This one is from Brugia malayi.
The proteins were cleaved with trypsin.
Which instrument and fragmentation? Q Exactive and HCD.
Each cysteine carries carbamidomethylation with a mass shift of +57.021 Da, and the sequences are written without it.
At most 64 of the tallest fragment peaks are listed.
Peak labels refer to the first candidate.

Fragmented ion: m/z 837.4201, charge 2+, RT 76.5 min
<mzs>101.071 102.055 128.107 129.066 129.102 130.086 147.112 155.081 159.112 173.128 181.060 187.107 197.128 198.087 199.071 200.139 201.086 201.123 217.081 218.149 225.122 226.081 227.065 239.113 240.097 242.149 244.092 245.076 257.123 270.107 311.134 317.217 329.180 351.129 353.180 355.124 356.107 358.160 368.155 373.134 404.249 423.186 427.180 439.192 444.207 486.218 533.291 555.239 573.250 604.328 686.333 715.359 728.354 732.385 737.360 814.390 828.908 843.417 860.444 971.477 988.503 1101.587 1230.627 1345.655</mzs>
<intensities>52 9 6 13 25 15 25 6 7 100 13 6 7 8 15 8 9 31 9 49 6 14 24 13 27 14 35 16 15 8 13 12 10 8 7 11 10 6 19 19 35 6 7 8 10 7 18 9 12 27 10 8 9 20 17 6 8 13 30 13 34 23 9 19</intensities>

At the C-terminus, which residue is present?
Lysine [K].

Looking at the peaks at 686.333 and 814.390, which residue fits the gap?
Peak-to-peak difference 128.057; matches glutamine (Q), residue mass 128.059.

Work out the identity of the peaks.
{"147.112": "y1", "218.149": "y2", "317.217": "y3", "404.249": "y4", "533.291": "y5", "604.328": "y6", "732.385": "y7", "860.444": "y8", "988.503": "y9", "1101.587": "y10", "1230.627": "y11", "1345.655": "y12", "737.360": "y13^2", "201.123": "b2", "329.180": "b3", "444.207": "b4", "573.250": "b5", "686.333": "b6", "814.390": "b7", "129.102": "y1-18", "130.086": "y1-17", "200.139": "y2-18", "715.359": "y7-17", "843.417": "y8-17", "971.477": "y9-17", "728.354": "y13-18^2", "427.180": "b4-17", "555.239": "b5-18", "173.128": "a2", "828.908": "prec-17^2", "159.112": "int(SV-28)", "187.107": "int(SV)", "199.071": "int(ES-18)", "201.086": "int(AE)", "217.081": "int(ES)", "227.065": "int(DE-18)", "242.149": "int(LQ)", "244.092": "int(QD)", "245.076": "int(DE)", "257.123": "int(QQ)", "355.124": "int(QDE-18)", "358.160": "int(DEL)", "373.134": "int(QDE)", "486.218": "int(LQDE)", "101.071": "immonium Q", "102.055": "immonium E"}

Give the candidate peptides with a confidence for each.
SLQDELQQQAESVAK (very strong)